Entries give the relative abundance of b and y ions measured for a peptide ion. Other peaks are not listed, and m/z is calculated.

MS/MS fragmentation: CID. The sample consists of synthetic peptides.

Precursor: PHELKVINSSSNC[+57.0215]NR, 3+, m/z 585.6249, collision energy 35
235.119(27) <b2>
289.162(1) <y2>
352.708(3) <b6++>
364.162(4) <b3>
369.153(1) <y6++>
409.250(8) <b7++>
412.669(1) <y7++>
449.193(6) <y3>
466.272(4) <b8++>
469.691(1) <y8++>
477.246(4) <b4>
509.788(5) <b9++>
526.233(3) <y9++>
553.304(100) <b10++>
563.235(12) <y4>
575.767(1) <y10++>
596.820(1) <b11++>
605.341(4) <b5>
639.815(5) <y11++>
650.267(23) <y5>
653.841(2) <b12++>
696.357(13) <y12++>
704.409(4) <b6>
733.856(3) <b13++>
737.299(19) <y6>
760.878(95) <y13++>
790.878(2) <b14++>
817.493(4) <b7>
824.332(21) <y7>
829.407(17) <y14++>
931.536(2) <b8>
938.374(17) <y8>
1051.458(5) <y9>
1150.527(3) <y10>

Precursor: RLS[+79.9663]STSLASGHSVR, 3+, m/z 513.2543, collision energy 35
175.119(8) <y1>
181.113(2) <y3++>
219.099(2) <b3++>
249.643(19) <y4++>
262.615(5) <b4++>
270.192(19) <b2>
274.187(9) <y2>
278.154(13) <y5++>
313.139(6) <b5++>
321.670(44) <y6++>
356.655(10) <b6++>
357.188(49) <y7++>
361.219(38) <y3>
413.197(23) <b7++>
437.191(16) <b3>
448.716(15) <b8++>
457.246(18) <y9++>
492.232(39) <b9++>
498.278(45) <y4>
507.770(70) <y10++>
520.742(3) <b10++>
524.223(2) <b4>
551.286(32) <y11++>
555.300(55) <y5>
589.272(19) <b11++>
625.271(16) <b5>
632.788(8) <b12++>
634.785(11) <y12++>
642.332(88) <y6>
682.322(16) <b13++>
691.327(7) <y13++>
712.303(100) <b6>
713.369(70) <y7>
825.387(13) <b7>
826.453(11) <y8>
896.424(12) <b8>
1040.477(3) <b10>

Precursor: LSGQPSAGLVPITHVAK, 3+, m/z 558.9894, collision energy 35
201.123(17) <b2>
227.642(2) <y4++>
258.145(2) <b3>
317.218(2) <y3>
383.235(81) <y7++>
386.203(27) <b4>
432.769(10) <y8++>
454.277(4) <y4>
483.256(6) <b5>
489.311(2) <y9++>
517.821(3) <y10++>
570.288(1) <b6>
596.856(4) <y12++>
641.325(2) <b7>
645.382(100) <y13++>
668.409(4) <y6>
679.875(3) <b14++>
698.347(7) <b8>
709.412(8) <y14++>
729.409(12) <b15++>
737.922(77) <y15++>
764.928(6) <b16++>
765.462(84) <y7>
781.438(62) <y16++>
811.431(34) <b9>
864.530(5) <y8>
910.499(22) <b10>
1034.636(1) <y10>

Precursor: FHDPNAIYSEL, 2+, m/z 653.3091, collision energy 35
261.145(6) <y2>
285.135(2) <b2>
348.177(17) <y3>
398.193(1) <b7++>
400.162(3) <b3>
479.725(8) <b8++>
497.214(10) <b4>
511.240(59) <y4>
523.241(7) <b9++>
579.775(22) <y10++>
587.762(57) <b10++>
611.257(4) <b5>
624.324(14) <y5>
682.294(20) <b6>
695.361(2) <y6>
795.378(100) <b7>
906.457(3) <y8>
958.442(51) <b8>
1021.484(1) <y9>
1045.474(14) <b9>
1174.516(7) <b10>

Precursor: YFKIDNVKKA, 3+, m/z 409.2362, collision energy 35
218.150(8) <y2>
223.160(3) <y4++>
276.663(1) <b4++>
280.182(22) <y5++>
311.139(12) <b2>
334.176(5) <b5++>
337.695(7) <y6++>
346.245(12) <y3>
391.198(19) <b6++>
394.237(26) <y7++>
439.234(2) <b3>
445.313(4) <y4>
458.285(100) <y8++>
504.779(15) <b8++>
531.819(17) <y9++>
552.318(3) <b4>
559.356(7) <y5>
568.827(11) <b9++>
667.345(11) <b5>
674.383(5) <y6>
781.388(3) <b6>
787.467(7) <y7>
880.456(1) <b7>
1008.551(2) <b8>

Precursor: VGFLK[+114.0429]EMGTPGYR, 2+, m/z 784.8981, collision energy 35
304.166(4) <b3>
338.182(1) <y2>
395.204(3) <y3>
417.250(3) <b4>
492.257(100) <y4>
539.273(2) <b9++>
576.777(6) <y9++>
587.800(2) <b10++>
593.304(19) <y5>
616.311(3) <b11++>
633.319(16) <y10++>
650.326(42) <y6>
659.388(27) <b5>
697.842(4) <b12++>
706.853(13) <y11++>
735.364(8) <y12++>
788.430(1) <b6>
910.409(40) <y8>
919.471(24) <b7>
976.492(13) <b8>
1077.540(57) <b9>
1152.547(17) <y9>
1174.593(1) <b10>
1231.614(1) <b11>
1265.631(3) <y10>
1394.677(4) <b12>

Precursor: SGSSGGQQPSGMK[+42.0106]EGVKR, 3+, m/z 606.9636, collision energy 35
232.093(6) <b3>
319.125(2) <b4>
376.146(2) <b5>
379.730(1) <y6++>
459.304(1) <y4>
473.761(2) <y8++>
517.277(3) <y9++>
561.226(4) <b7>
565.803(27) <y10++>
616.272(1) <b13++>
629.832(10) <y11++>
689.285(4) <b8>
693.862(10) <y12++>
722.372(51) <y13++>
750.883(100) <y14++>
758.452(3) <y6>
786.338(4) <b9>
794.399(91) <y15++>
837.915(21) <y16++>
866.426(3) <y17++>

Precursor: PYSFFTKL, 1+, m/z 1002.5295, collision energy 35
348.155(10) <b3>
361.245(3) <y3>
495.224(11) <b4>
508.313(9) <y4>
642.292(31) <b5>
655.381(11) <y5>
742.413(16) <y6>
743.340(35) <b6>
871.435(100) <b7>
905.477(4) <y7>

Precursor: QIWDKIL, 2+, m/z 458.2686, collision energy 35
242.150(33) <b2>
245.186(33) <y2>
337.697(50) <y5++>
373.281(100) <y3>
392.721(17) <b6++>
488.308(33) <y4>
674.387(67) <y5>
784.435(33) <b6>

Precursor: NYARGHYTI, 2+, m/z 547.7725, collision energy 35
233.150(14) <y2>
278.114(6) <b2>
349.151(4) <b3>
350.170(8) <b6++>
396.213(8) <y3>
409.219(2) <y7++>
431.701(50) <b7++>
482.225(100) <b8++>
490.751(13) <y8++>
505.252(9) <b4>
533.272(7) <y4>
590.293(2) <y5>
699.332(34) <b6>
746.394(5) <y6>
817.432(16) <y7>
862.395(23) <b7>
963.443(1) <b8>

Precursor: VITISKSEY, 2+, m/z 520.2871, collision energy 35
182.081(9) <y1>
213.160(29) <b2>
314.207(8) <b3>
398.156(2) <y3>
414.211(7) <y7++>
427.292(4) <b4>
429.750(8) <b8++>
470.753(1) <y8++>
514.324(1) <b5>
526.251(3) <y4>
613.283(22) <y5>
642.419(2) <b6>
726.367(13) <y6>
729.451(3) <b7>
827.415(100) <y7>
858.493(20) <b8>
940.499(1) <y8>

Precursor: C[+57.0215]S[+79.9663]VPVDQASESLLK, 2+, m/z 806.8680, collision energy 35
328.036(6) <b2>
373.281(3) <y3>
427.105(10) <b3>
460.313(8) <y4>
545.293(1) <y10++>
589.356(4) <y5>
593.819(45) <y11++>
623.226(4) <b5>
643.354(3) <y12++>
676.388(11) <y6>
726.853(1) <y13++>
738.253(7) <b6>
747.425(13) <y7>
866.311(1) <b7>
875.483(15) <y8>
990.510(21) <y9>
1089.579(3) <y10>
1153.423(1) <b10>
1186.631(100) <y11>
1285.700(3) <y12>
1466.623(1) <b13>

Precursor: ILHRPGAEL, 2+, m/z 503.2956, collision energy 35
227.175(4) <b2>
261.145(8) <y2>
332.182(3) <y3>
364.234(9) <b3>
373.227(2) <b7++>
389.203(2) <y4>
390.212(100) <y7++>
437.748(20) <b8++>
446.754(29) <y8++>
486.256(37) <y5>
520.335(18) <b4>
617.388(1) <b5>
642.357(16) <y6>
674.410(2) <b6>
745.447(14) <b7>
779.416(32) <y7>
874.489(2) <b8>
892.500(1) <y8>

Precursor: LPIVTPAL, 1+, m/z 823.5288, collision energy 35
300.192(22) <y3>
324.228(6) <b3>
401.239(22) <y4>
423.297(14) <b4>
500.308(7) <y5>
524.344(100) <b5>
621.397(3) <b6>
692.434(21) <b7>
710.445(7) <y7>